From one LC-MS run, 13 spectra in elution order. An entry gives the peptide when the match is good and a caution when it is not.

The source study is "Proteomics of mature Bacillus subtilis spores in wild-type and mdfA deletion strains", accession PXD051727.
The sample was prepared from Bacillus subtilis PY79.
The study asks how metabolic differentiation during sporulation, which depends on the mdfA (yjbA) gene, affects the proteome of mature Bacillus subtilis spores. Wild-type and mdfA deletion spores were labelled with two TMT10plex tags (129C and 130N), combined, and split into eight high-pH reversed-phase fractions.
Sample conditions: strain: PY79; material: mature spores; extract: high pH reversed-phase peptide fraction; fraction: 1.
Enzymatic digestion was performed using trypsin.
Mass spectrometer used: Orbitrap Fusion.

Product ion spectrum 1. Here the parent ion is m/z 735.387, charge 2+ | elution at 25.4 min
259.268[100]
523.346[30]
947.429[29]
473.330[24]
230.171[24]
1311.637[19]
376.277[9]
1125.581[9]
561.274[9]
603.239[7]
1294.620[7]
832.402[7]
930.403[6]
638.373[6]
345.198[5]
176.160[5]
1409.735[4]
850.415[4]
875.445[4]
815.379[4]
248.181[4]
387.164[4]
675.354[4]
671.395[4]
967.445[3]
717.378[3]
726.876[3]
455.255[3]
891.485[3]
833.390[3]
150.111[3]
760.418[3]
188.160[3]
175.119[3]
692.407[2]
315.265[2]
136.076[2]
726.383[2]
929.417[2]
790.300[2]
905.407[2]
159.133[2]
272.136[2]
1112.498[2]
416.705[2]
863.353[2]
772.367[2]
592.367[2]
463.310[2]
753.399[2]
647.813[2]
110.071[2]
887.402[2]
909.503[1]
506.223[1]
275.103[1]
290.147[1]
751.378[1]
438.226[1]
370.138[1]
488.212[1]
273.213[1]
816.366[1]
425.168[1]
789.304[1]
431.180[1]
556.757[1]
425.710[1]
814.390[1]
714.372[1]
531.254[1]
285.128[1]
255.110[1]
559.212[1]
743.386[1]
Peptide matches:
- [TMT6plex]-DTDRDN[Deamidated]FK[TMT6plex] - near certain, 99%
Modifications: a TMT 6/10/11-plex tag on the N-terminus, deamidation on N6 and a TMT 6/10/11-plex tag on K8
Matched intensity: 39%
Labelled peaks:
intact tag	230.171
b1	345.198
y1	376.277
internal DRD	387.164
b5++	416.705
y5++	455.255
internal TDRD	488.212
y2	523.346
b3	561.274
y3	638.373
b4	717.378
p-H2O++	726.383
p-NH3++	726.876
y4	753.399
b5-H2O	814.390
b5-NH3	815.379
b5	832.402
y5-H2O	891.485
y5	909.503
b6-H2O	929.417
b6-NH3	930.403
b6	947.429
y7	1125.581

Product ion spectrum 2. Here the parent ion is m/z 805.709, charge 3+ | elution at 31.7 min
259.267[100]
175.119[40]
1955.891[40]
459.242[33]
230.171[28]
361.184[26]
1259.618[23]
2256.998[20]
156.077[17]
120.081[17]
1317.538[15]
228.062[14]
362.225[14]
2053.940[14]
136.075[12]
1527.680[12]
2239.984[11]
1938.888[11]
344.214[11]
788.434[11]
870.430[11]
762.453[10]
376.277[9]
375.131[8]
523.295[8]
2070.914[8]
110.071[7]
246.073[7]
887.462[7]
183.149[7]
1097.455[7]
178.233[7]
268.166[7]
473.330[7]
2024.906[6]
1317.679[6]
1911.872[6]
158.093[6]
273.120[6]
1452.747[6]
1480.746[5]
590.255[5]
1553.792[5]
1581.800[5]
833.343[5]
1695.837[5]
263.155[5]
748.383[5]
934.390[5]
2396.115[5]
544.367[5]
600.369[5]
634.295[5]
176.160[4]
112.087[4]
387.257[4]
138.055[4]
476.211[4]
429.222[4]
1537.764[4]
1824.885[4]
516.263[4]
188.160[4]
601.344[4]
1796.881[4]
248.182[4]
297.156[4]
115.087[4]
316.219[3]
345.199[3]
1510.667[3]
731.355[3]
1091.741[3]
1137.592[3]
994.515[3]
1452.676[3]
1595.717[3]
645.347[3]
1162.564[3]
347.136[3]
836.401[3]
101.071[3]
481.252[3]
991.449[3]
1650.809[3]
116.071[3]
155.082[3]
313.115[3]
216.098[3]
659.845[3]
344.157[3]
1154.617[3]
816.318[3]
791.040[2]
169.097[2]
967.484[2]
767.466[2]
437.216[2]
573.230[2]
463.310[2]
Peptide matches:
- [TMT6plex]-N[Deamidated]NGNTRPIGYYTNENDADR isolated at M+1 - very likely, 90%
Modifications: a TMT 6/10/11-plex tag on the N-terminus and deamidation on N1
Matched intensity: 43%
Labelled peaks:
imm(R-NH3)	112.087
imm(Y)	136.075
y1-NH3	158.093
y1	175.119
intact tag	230.171
internal PIG	268.166
y2-NH3	273.120
y3-NH3	344.157
b1	345.199
y3	361.184
internal GNTR	429.222
b2	459.242
y4	476.211
b3	516.263
y5-NH3	573.230
y5	590.255
b5	731.355
y7-NH3	816.318
y7	833.343
b6-NH3	870.430
b6	887.462
y8	934.390
b7-NH3	967.484
y9	1097.455
b9-NH3	1137.592
b9	1154.617
y11	1317.538
b10	1317.679
a11	1452.747
b11	1480.746
y13	1527.680
a12	1553.792
b12	1581.800
b13	1695.837
a14	1796.881
b14	1824.885
y17	1955.891
b16	2053.940

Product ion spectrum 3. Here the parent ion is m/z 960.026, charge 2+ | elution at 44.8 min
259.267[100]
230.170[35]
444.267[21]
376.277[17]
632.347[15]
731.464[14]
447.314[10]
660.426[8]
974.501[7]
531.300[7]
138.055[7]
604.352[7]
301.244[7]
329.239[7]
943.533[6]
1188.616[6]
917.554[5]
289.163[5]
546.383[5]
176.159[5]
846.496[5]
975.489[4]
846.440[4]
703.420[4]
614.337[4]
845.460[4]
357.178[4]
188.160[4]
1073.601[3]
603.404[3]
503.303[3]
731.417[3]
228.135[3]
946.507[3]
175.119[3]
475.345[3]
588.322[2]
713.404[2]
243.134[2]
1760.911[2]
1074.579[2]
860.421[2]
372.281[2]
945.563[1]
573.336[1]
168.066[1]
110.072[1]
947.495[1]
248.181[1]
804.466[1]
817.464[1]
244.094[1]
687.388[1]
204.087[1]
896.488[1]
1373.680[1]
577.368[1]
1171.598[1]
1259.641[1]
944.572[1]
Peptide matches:
- [TMT6plex]-VDSTVNEVN[Deamidated]AGGVAK[TMT6plex] - near certain, 98%
Modifications: a TMT 6/10/11-plex tag on the N-terminus, deamidation on N9 and a TMT 6/10/11-plex tag on K15
Matched intensity: 52%
Labelled peaks:
internal GVA	228.135
intact tag	230.170
internal NE	244.094
a1	301.244
b1	329.239
y1	376.277
b2	444.267
y2	447.314
a3	503.303
b3	531.300
y3	546.383
y4	603.404
a4	604.352
b4-H2O	614.337
b4	632.347
y5	660.426
a5	703.420
b5-H2O	713.404
b5	731.417
y6	731.464
a6	817.464
b6	845.460
y7	846.496
y8	945.563
a7	946.507
b7	974.501
b10	1259.641
b12	1373.680

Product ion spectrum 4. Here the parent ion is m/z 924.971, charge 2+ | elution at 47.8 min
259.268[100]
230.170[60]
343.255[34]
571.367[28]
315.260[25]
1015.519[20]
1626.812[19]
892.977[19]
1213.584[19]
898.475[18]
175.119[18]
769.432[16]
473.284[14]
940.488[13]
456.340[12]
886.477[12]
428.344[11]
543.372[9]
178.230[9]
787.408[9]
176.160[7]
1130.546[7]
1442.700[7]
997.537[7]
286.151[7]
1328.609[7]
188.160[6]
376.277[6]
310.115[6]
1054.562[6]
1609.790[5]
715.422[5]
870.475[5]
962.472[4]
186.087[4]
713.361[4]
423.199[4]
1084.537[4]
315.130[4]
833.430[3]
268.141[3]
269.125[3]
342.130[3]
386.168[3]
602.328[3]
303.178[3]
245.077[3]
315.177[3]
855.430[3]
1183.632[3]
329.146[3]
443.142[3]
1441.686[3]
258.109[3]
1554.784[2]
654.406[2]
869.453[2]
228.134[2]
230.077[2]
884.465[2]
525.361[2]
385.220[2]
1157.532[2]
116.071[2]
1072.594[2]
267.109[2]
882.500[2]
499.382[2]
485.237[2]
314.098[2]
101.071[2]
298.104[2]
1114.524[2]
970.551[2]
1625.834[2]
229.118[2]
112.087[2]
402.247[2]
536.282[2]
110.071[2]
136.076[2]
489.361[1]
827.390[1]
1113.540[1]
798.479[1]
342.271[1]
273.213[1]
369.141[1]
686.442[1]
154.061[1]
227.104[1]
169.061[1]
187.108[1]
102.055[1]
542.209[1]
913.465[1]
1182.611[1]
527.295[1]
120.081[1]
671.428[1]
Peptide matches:
- [TMT6plex]-LIDM[Oxidation]DEVGQEAVQR isolated at M+1 - near certain, 99%
Modifications: a TMT 6/10/11-plex tag on the N-terminus and oxidation on M4
Matched intensity: 56%
Labelled peaks:
imm(Q)	101.071
imm(E)	102.055
imm(R-NH3)	112.087
y1	175.119
intact tag	230.170
y2-NH3	286.151
y2	303.178
internal GQE	315.130
a1	315.260
internal QEA	329.146
b1	343.255
y3-NH3	385.220
internal GQEA	386.168
y3	402.247
a2	428.344
b2	456.340
y4	473.284
a3	543.372
b3	571.367
y5	602.328
b4-CH4SO	654.406
y6-NH3	713.361
b5-CH4SO	769.432
y7	787.408
b5	833.430
y8-NH3	869.453
y8	886.477
b6-CH4SO	898.475
b6	962.472
b7-CH4SO	997.537
y9	1015.519
b8-CH4SO	1054.562
y10	1130.546
y11-CH4SO	1213.584
y12-CH4SO	1328.609
y13-CH4SO	1441.686
y13-CH4SO M+1	1442.700

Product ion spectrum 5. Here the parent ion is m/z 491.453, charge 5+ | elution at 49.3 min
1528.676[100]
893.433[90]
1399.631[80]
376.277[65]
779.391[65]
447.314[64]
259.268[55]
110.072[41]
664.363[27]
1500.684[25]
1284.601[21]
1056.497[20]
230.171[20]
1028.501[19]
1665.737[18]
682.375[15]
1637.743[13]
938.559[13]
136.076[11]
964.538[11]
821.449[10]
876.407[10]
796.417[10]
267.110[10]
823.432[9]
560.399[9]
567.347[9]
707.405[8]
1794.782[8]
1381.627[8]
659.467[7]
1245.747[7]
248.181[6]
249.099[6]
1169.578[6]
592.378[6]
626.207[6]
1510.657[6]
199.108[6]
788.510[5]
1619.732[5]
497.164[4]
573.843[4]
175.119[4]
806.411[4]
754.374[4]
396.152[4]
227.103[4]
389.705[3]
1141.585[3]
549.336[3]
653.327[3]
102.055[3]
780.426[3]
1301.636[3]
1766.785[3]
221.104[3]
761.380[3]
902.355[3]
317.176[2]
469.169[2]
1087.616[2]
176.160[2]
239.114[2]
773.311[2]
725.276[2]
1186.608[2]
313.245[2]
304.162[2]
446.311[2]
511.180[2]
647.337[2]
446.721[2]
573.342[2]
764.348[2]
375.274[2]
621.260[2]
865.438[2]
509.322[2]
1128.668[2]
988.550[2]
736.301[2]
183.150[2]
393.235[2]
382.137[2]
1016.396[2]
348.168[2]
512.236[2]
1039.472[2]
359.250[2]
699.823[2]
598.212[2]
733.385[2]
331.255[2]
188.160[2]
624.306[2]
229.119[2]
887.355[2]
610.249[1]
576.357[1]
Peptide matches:
- [TMT6plex]-YRDNN[Deamidated]YLDDEHEVIAK[TMT6plex] - toss-up, 50%
- [TMT6plex]-YRDN[Deamidated]NYLDDEHEVIAK[TMT6plex] - toss-up, 45%
Same sequence; the site is what is uncertain.
Labelled peaks under the best match:
imm(E)	102.055
imm(H)	110.072
imm(Y)	136.076
internal LD	229.119
intact tag	230.171
internal EH-CO	239.114
internal EH-H2O	249.099
internal EH	267.110
y1-NH3	359.250
y1	376.277
internal DEH	382.137
b4++	389.705
b1	393.235
internal EHE	396.152
y2	447.314
internal DDEH	497.164
internal DEHE	511.180
b2	549.336
y3	560.399
b3-NH3	647.337
y4	659.467
b3	664.363
b4-NH3	761.380
y5	788.510
a5	865.438
b5-NH3	876.407
b5	893.433
a6	1028.501
b6	1056.497
a7	1141.585
b7	1169.578
b8	1284.601
b9-H2O	1381.627
b9	1399.631
a10	1500.684
b10-H2O	1510.657
b10	1528.676
a11	1637.743
b11	1665.737
a12	1766.785
b12	1794.782

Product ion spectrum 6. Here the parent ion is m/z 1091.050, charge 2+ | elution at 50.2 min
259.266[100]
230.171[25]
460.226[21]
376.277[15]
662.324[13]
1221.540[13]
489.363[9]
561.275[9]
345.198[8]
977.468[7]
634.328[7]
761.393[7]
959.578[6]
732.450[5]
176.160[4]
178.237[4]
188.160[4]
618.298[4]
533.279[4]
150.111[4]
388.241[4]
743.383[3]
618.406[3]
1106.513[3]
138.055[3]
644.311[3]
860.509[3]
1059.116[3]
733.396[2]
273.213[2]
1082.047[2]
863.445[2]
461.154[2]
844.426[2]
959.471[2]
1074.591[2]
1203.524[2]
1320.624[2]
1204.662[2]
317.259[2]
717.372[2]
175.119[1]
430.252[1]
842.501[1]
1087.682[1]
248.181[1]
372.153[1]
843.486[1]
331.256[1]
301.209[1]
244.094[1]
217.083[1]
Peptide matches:
- [TMT6plex]-DDTTVTDEDVQNELK[TMT6plex] isolated at M+1 - near certain, 99%
Modifications: a TMT 6/10/11-plex tag on the N-terminus and a TMT 6/10/11-plex tag on K15
Matched intensity: 54%
Labelled peaks:
internal DT	217.083
intact tag	230.171
internal NE	244.094
b1	345.198
internal QNE	372.153
y1	376.277
b2	460.226
internal TDED	461.154
y2	489.363
a3	533.279
b3	561.275
y3	618.406
a4	634.328
b4-H2O	644.311
b4	662.324
y4	732.450
a5	733.396
b5-H2O	743.383
b5	761.393
y5-H2O	842.501
y5-NH3	843.486
b6-H2O	844.426
y5	860.509
y6	959.578
b7	977.468
p-NH3++	1082.047
b8	1106.513
b9-H2O	1203.524
b9	1221.540

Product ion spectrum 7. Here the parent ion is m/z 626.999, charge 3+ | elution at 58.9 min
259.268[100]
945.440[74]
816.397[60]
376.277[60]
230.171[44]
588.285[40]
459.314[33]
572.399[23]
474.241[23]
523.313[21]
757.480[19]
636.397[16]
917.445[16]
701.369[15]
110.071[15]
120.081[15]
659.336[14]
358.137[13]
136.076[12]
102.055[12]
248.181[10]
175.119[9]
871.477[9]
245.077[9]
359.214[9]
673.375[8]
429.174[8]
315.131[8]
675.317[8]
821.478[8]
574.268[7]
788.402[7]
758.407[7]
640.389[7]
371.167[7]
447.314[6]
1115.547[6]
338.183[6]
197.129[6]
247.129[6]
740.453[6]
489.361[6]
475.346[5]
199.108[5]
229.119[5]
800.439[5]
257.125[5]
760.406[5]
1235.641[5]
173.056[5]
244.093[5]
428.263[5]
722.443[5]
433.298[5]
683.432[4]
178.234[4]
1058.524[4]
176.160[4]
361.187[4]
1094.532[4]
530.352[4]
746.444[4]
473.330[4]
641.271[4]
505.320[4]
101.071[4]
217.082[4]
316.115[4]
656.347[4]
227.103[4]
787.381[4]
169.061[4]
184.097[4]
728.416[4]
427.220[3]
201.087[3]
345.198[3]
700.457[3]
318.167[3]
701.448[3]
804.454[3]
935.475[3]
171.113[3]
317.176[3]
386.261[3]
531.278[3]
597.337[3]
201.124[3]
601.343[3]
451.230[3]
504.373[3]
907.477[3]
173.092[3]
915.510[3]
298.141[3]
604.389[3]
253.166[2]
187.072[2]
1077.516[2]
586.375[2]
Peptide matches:
- [TMT6plex]-EN[Deamidated]NIDEIGQLM[Oxidation]K[TMT6plex] - near certain, 98%
Modifications: a TMT 6/10/11-plex tag on the N-terminus, deamidation on N2, oxidation on M11 and a TMT 6/10/11-plex tag on K12
Matched intensity: 51%
Labelled peaks:
imm(Q)	101.071
imm(E)	102.055
intact tag	230.171
b1	359.214
y1	376.277
y2-CH4SO	459.314
b2	474.241
y2	523.313
y3-CH4SO	572.399
b3	588.285
y3	636.397
a4	673.375
y4-CH4SO	700.457
b4	701.369
y4-H2O	746.444
y5-CH4SO	757.480
a5	788.402
y5-NH3	804.454
b5	816.397
y5	821.478
a6	917.445
b6	945.440
b7	1058.524
b8	1115.547

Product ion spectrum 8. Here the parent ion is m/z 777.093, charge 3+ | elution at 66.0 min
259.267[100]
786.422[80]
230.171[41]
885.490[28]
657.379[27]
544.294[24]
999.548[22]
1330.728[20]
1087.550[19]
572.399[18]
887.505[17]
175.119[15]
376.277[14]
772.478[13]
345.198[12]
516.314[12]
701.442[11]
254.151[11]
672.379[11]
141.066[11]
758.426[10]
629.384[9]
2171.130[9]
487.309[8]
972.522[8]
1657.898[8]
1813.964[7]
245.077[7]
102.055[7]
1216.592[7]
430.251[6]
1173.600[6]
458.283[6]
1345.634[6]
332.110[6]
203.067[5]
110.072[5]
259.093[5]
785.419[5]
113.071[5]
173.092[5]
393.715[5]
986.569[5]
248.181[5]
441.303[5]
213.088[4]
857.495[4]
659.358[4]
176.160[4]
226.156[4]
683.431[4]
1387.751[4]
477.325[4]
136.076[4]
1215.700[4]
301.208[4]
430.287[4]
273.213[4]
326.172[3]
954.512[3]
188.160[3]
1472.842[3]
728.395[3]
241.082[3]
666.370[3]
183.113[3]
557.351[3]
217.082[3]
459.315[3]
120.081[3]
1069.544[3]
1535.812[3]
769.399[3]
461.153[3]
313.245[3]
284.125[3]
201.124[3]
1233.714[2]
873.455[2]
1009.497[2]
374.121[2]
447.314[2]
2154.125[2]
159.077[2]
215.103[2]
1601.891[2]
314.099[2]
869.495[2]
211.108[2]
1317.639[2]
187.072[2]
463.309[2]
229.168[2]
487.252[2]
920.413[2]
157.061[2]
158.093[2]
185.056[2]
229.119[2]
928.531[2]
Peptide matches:
- [TMT6plex]-DIVN[Deamidated]GK[TMT6plex]EN[Deamidated]GLTPDIIDR - near certain, 99%
Modifications: a TMT 6/10/11-plex tag on the N-terminus, deamidation on N4, a TMT 6/10/11-plex tag on K6 and deamidation on N8
Matched intensity: 22%
Labelled peaks:
imm(E)	102.055
y1-NH3	158.093
y1	175.119
intact tag	230.171
b1	345.198
a2	430.287
b2	458.283
y4	516.314
b3	557.351
b4	672.379
y6	728.395
y9	999.548
b7	1215.700
b8	1330.728
b9	1387.751
b11	1601.891
y13	1657.898
b13	1813.964

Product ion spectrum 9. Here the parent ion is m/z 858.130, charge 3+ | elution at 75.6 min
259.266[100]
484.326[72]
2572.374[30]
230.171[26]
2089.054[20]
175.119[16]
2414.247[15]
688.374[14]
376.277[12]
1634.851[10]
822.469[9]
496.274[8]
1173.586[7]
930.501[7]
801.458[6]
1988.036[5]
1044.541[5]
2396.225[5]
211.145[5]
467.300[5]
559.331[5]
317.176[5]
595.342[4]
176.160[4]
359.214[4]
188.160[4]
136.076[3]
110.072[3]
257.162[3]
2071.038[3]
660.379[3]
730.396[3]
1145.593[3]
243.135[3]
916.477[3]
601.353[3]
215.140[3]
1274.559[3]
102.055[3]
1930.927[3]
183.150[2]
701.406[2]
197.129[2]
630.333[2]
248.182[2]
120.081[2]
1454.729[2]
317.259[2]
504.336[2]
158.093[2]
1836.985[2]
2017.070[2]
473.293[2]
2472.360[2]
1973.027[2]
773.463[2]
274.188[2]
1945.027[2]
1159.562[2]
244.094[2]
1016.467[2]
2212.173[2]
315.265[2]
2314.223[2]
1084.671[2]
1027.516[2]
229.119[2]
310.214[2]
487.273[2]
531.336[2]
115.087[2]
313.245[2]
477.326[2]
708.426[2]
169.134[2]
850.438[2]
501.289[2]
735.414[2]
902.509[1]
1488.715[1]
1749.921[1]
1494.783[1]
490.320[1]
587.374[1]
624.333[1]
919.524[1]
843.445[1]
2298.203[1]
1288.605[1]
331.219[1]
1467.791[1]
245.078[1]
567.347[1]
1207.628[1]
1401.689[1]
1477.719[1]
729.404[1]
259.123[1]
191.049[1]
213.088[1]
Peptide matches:
- [TMT6plex]-TK[Succinyl]EIENEWEQK[TMT6plex]DPLVR - very likely, 90%
Modifications: a TMT 6/10/11-plex tag on the N-terminus, succinylation on K2 and a TMT 6/10/11-plex tag on K11
Matched intensity: 46%
Labelled peaks:
imm(E)	102.055
y1-NH3	158.093
y1	175.119
intact tag	230.171
y2-NH3	257.162
y2	274.188
internal PLV	310.214
b1	331.219
y4-NH3	467.300
y4	484.326
a2	531.336
b2	559.331
internal QK[TMT6plex]D	601.353
a3	660.379
b3	688.374
internal EQK[TMT6plex]D	730.396
a4	773.463
b4	801.458
a5	902.509
b5	930.501
b6-NH3	1027.516
b6	1044.541
y7	1084.671
a7	1145.593
b7	1173.586
b9	1488.715
b12-H2O	2071.038
b12	2089.054
p	2572.374

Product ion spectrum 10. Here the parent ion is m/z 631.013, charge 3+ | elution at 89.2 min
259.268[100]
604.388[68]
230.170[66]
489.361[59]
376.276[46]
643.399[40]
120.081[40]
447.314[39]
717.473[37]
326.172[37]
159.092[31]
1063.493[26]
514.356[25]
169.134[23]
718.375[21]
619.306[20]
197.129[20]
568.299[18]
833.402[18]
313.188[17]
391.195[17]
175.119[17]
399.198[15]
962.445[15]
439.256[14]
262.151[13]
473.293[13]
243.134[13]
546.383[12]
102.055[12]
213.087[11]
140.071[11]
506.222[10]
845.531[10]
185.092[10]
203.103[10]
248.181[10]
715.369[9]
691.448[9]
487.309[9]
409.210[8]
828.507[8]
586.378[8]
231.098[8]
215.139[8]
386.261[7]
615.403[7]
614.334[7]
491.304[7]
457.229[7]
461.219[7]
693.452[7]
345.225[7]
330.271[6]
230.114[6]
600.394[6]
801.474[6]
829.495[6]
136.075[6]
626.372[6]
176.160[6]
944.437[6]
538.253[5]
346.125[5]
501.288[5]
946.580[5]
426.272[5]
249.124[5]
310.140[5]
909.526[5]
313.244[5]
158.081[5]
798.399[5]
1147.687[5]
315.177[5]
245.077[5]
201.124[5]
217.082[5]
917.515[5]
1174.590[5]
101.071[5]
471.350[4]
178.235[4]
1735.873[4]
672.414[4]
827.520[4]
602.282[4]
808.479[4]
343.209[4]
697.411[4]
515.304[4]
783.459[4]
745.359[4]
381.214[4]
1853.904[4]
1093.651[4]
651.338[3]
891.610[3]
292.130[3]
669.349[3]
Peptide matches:
- ETPVELEFTQIDK[TMT6plex]L - near certain, 99%
Modifications: a TMT 6/10/11-plex tag on K13
Matched intensity: 36%
Labelled peaks:
imm(Q)	101.071
a1	102.055
imm(F)	120.081
a2	203.103
b2-H2O	213.087
intact tag	230.170
b2	231.098
b3-H2O	310.140
internal PVE	326.172
b4-H2O	409.210
internal PVEL	439.256
y2-H2O	471.350
y2	489.361
internal EFTQ	506.222
b5-H2O	538.253
internal PVELE	568.299
y3-H2O	586.378
y3	604.388
b6-H2O	651.338
b6	669.349
internal PVELEF	715.369
y4	717.473
y5-H2O	827.520
y5-NH3	828.507
y5	845.531
y6	946.580
y7	1093.651

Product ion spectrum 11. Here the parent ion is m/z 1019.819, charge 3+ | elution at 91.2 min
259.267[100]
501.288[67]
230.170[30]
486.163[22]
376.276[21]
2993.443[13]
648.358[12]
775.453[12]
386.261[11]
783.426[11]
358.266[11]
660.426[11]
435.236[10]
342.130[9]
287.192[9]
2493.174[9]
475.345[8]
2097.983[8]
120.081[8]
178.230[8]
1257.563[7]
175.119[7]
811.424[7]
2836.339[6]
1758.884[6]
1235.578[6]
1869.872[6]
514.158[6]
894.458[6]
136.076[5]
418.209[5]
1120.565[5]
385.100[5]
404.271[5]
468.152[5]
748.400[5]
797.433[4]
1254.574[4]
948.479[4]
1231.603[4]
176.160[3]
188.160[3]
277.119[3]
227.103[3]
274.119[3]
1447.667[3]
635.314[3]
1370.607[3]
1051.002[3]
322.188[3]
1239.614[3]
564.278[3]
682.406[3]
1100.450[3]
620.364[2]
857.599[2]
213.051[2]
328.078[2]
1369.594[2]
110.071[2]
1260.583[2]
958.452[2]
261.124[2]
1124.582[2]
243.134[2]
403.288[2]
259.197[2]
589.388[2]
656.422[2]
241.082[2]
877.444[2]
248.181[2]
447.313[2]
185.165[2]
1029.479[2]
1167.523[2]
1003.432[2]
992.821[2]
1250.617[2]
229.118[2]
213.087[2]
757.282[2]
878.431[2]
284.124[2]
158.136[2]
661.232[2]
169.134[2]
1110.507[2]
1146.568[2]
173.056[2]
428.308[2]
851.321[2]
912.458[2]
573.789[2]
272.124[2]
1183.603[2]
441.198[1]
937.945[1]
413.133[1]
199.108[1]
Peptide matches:
- [TMT6plex]-GVNFYM[Oxidation]PEDVLVADDFSNDANVK[TMT6plex] with an aluminium ion in place of three protons (+23.958 Da); the site is not settled - toss-up, 40%
Labelled peaks:
imm(F)	120.081
imm(Y)	136.076
intact tag	230.170
a1	259.197
b1	287.192
a2	358.266
y1	376.276
b2	386.261
y2	475.345
y3	589.388
y4	660.426
y5	775.453
y15++	937.945
y17++	1051.002

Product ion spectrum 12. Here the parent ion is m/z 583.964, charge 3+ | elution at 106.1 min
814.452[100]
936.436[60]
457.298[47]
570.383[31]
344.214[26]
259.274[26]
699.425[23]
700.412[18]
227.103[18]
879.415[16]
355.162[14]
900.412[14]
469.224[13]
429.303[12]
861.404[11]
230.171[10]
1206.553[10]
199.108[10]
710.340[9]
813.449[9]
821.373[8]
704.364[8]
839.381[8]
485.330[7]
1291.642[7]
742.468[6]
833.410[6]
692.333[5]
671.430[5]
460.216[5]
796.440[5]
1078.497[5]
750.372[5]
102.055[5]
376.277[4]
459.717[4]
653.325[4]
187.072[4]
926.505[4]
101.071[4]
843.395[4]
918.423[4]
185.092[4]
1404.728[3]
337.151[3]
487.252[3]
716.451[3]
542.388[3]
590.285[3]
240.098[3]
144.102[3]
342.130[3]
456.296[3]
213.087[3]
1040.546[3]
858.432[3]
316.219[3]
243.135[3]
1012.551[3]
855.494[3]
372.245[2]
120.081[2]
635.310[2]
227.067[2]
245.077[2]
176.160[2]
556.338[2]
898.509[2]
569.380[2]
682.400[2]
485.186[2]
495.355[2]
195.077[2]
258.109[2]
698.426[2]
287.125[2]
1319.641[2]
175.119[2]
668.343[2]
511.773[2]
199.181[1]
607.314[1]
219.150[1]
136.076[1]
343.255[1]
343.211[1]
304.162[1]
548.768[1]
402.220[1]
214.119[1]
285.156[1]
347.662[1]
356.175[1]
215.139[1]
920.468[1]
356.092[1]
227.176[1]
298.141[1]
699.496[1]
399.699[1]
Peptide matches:
- [TMT6plex]-NLLEDPEQLLLEG plus a calcium ion in place of two protons (+37.947 Da), site not determined - very likely, 90%
Labelled peaks:
imm(Q)	101.071
imm(E)	102.055
internal DP-CO	185.092
y2-H2O	187.072
internal LL-CO	199.181
internal DP	213.087
internal LE-CO	215.139
internal ED-H2O	227.067
internal LL	227.176
intact tag	230.171
internal LE	243.135
internal ED	245.077
a1	316.219
internal EDP	342.130
b1	344.214
a2	429.303
b2	457.298
a3	542.388
b3	570.383
a4	671.430
b4-NH3	682.400
b4	699.425
b5-H2O	796.440
b5	814.452
y7-H2O	821.373
y7	839.381
y8-H2O	918.423
y8	936.436
b7	1078.497
b8	1206.553
a9	1291.642
b9	1319.641

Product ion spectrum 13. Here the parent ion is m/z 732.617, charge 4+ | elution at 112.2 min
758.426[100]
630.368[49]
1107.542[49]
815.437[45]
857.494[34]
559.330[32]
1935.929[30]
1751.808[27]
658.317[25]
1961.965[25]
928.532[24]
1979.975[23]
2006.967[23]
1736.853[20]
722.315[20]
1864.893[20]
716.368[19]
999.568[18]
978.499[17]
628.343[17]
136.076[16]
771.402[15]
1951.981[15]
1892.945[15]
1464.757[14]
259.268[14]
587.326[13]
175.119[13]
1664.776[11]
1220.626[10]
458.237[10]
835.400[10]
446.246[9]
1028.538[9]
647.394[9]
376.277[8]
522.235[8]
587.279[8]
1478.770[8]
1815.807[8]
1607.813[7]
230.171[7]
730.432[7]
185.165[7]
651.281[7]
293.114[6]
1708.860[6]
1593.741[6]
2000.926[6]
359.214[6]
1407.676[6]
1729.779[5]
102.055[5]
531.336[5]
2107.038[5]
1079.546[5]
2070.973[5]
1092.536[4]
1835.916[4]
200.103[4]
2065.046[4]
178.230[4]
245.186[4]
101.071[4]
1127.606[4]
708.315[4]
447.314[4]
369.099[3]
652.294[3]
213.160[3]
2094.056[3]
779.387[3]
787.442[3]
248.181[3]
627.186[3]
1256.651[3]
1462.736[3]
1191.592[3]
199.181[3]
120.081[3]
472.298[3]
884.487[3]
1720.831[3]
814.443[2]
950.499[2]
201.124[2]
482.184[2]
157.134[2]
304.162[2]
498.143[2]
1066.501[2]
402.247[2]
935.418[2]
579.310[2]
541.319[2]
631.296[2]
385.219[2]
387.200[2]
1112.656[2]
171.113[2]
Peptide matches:
- [TMT6plex]-ESIAQVAAISAADEEVGSLIAEAM[Oxidation]ER, carrying a sodium ion in place of a proton (+21.982 Da) at an undetermined site - very likely, 90%
Labelled peaks:
imm(Q)	101.071
imm(E)	102.055
internal VA	171.113
y1	175.119
internal AQ	200.103
internal SI	201.124
intact tag	230.171
y2	304.162
b1	359.214
y3-CH4SO	387.200
b2	446.246
y4-CH4SO	458.237
y4	522.235
a3	531.336
b3-H2O	541.319
b3	559.330
y5-CH4SO	587.279
b4	630.368
y5	651.281
y6-CH4SO	658.317
y6	722.315
a5	730.432
b5	758.426
y7-CH4SO	771.402
y7	835.400
b6	857.494
y8-CH4SO	884.487
b7	928.532
b8	999.568
y10-CH4SO	1028.538
y10	1092.536
b9	1112.656
y11-CH4SO	1127.606
y12-CH4SO	1256.651
b13	1478.770
y15-CH4SO	1593.741
b14	1607.813
y16-CH4SO	1664.776
a15	1708.860
b15	1736.853
y17-CH4SO	1751.808
y17	1815.807
b16	1835.916
y18-CH4SO	1864.893
b17	1892.945
y19-CH4SO	1935.929
a18	1951.981
b18-H2O	1961.965
b18	1979.975
y20-CH4SO	2006.967
y20	2070.973